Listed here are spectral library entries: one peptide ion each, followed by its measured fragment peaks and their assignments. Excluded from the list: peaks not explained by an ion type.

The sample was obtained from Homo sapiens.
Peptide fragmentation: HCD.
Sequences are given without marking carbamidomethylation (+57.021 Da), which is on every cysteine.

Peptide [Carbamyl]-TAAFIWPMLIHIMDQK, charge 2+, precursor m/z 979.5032
110.07: 65 H immonium
120.08: 91 F immonium
129.10: 73 y1-H2O
159.09: 60 W immonium
198.09: 349 b2-H2O
216.10: 214 b2
223.16: 40 int(IH-CO)
229.10: 53 int(PM)
251.15: 77 int(IH)
257.16: 31 y2-H2O
258.14: 55 y2-NH3
259.14: 68 a3
275.17: 38 y2
287.13: 1000 b3
342.18: 80 int(PML)
364.23: 63 int(LIH)
434.20: 337 b4
455.27: 47 int(PMLI)
497.22: 61 int(HIMD)
521.24: 53 y4
547.29: 33 b5
592.33: 144 int(PMLIH)
634.32: 50 y5
705.41: 91 int(PMLIHI)
771.38: 117 y6
884.47: 31 y7
1225.64: 102 y10
1411.72: 36 y11
Certainty: very high, 99%

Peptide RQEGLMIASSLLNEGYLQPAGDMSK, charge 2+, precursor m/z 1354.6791
226.12: 42 int(QP)
234.15: 54 y2
244.09: 62 int(NE)
268.14: 36 b2-NH3
341.15: 211 int(PAGD)
365.19: 210 y3
386.21: 46 a3
397.19: 54 b3-NH3
414.21: 128 b3
480.22: 36 y4
537.24: 206 y5
559.22: 57 int(PAGDMS)
584.32: 58 b5
705.33: 1000 y7
715.36: 201 b6
800.45: 117 a7
816.36: 204 y8-NH3
828.45: 121 b7
871.48: 38 a8
899.48: 148 b8
946.47: 40 y9
986.52: 50 b9
1158.64: 52 a11
1166.55: 59 y11
1186.64: 58 b11
1299.71: 43 b12
1542.79: 36 b14
1875.99: 42 b17
1993.99: 43 y19
2004.02: 153 b18
Certainty: very high, 99%

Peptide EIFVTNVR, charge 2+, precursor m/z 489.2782
120.08: 522 F immonium
175.12: 115 y1
215.14: 739 a2
216.10: 17 int(TN)
219.15: 235 int(FV-CO)
225.12: 57 b2-H2O
243.14: 206 b2
247.15: 24 int(FV)
274.19: 16 y2
359.21: 24 y6-H2O++
371.21: 14 y3-NH3
372.20: 116 b3-H2O
388.23: 141 y3
390.20: 22 b3
462.24: 19 int(FVTN)
471.27: 21 b4-H2O
472.25: 46 y4-NH3
588.35: 576 y5
717.40: 19 y6-H2O
735.42: 1000 y6
Certainty: very high, 99%

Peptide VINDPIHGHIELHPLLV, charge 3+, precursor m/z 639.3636
110.07: 203 H immonium
118.09: 25 y1
183.15: 158 int(PI-CO)
185.16: 1000 a2
211.14: 198 int(PI)
213.16: 261 b2
228.13: 27 int(IN)
231.17: 111 y2
235.12: 34 int(HP)
324.23: 120 int(PLL)
327.13: 42 int(NDP)
441.31: 246 y4
578.36: 24 y5
691.45: 31 y6
737.92: 25 y13++
820.50: 30 y7
852.47: 37 y15++
1127.65: 70 y10
1264.73: 27 y11
Certainty: very high, 99%